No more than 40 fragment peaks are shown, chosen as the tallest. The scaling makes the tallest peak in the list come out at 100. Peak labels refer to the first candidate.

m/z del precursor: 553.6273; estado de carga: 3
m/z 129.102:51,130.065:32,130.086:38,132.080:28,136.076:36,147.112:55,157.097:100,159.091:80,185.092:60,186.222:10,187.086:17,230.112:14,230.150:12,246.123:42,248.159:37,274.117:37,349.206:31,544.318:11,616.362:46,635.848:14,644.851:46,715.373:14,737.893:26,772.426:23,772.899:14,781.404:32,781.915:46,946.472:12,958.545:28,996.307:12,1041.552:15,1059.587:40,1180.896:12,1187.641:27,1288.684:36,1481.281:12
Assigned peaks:
y1 +K 147.11
y2 +T 248.16
y3 +T 349.21
y6 +PGI 616.36
y8 +WR 958.55
y9 +T 1059.59
y10 +Q 1187.64
y11 +T 1288.68
y11 2+ 644.85
y12 2+ +W 737.89
y13 2+ +S 781.40
b2 +PS 185.09
y1-H2O 129.10
y1-NH3 130.09
y2-H2O 230.15
y11-H2O 2+ 635.85
y13-NH3 2+ 772.90
a2 157.10
internal-TQ 230.11
internal-SW-CO 246.12
internal-SW 274.12
W immonium 159.09
Putative IDs: {"PSWTQTWRPGITTK": "near certain, 99%"}
PTMs: none
Precursor error: +1.5 ppm
Intensity explained: 76%
Cleavages seen: 10 of 13
Neutral mass: 1657.860 Da
Residues whose order the peaks leave open: W7-R8, P9-I11

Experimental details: Protein cleavage by trypsin. Note that the data were acquired on Q Exactive with HCD fragmentation.